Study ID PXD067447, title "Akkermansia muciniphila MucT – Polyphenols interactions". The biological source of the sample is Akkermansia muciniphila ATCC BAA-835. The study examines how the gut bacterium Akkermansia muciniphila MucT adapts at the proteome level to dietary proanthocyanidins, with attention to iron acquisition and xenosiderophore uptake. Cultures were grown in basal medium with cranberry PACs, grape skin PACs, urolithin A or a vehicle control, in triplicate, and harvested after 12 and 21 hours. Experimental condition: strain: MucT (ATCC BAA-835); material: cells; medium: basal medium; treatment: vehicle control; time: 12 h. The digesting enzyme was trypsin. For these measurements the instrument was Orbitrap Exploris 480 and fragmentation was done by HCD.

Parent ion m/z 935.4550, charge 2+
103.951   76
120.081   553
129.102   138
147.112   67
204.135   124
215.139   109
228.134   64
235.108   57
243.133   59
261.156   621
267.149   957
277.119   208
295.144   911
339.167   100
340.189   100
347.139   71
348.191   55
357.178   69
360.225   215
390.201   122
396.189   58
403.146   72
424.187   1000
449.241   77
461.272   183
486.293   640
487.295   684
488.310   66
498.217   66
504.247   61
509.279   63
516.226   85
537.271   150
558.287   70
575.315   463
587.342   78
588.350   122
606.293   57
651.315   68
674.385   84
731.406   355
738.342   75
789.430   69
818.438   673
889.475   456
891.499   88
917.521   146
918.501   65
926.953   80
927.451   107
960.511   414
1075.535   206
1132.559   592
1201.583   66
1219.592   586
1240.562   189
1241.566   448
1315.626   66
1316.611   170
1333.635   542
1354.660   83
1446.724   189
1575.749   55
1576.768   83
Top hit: FFELNSGDAASGVNTVGGK
Assignment confidence: 99%
Elemental formula: C81H124N22O29
Calculated mass: 1868.8905 Da
Matched intensity: 75%
Protein's organism: Akkermansia muciniphila
What each peak is: 424.187 (b3), 267.149 (a2), 295.144 (b2), 818.438 (y9), 261.156 (y3), 1132.559 (y13), 1219.592 (y14), 120.081 (immonium F), 1333.635 (y15), 575.315 (y6), 889.475 (y10), 960.511 (y11), 731.406 (y8), 360.225 (y4), 277.119 (int(FE)), 1075.535 (y12), 1446.724 (y16), 461.272 (y5), 1316.611 (y15-NH3), 537.271 (b4), 129.102 (y1-H2O), 204.135 (y2), 390.201 (int(FEL)), 215.139 (int(EL-CO)), 339.167 (int(ELN-H2O)), 674.385 (y7), 738.342 (b6), 558.287 (y6-NH3), 357.178 (int(ELN)), 651.315 (b5), 147.112 (y1), 1201.583 (y14-H2O), 1315.626 (y15-H2O), 228.134 (int(LN)), 509.279 (a4), 504.247 (int(FELN)), 243.133 (int(EL)), 396.189 (a3), 1575.749 (y17)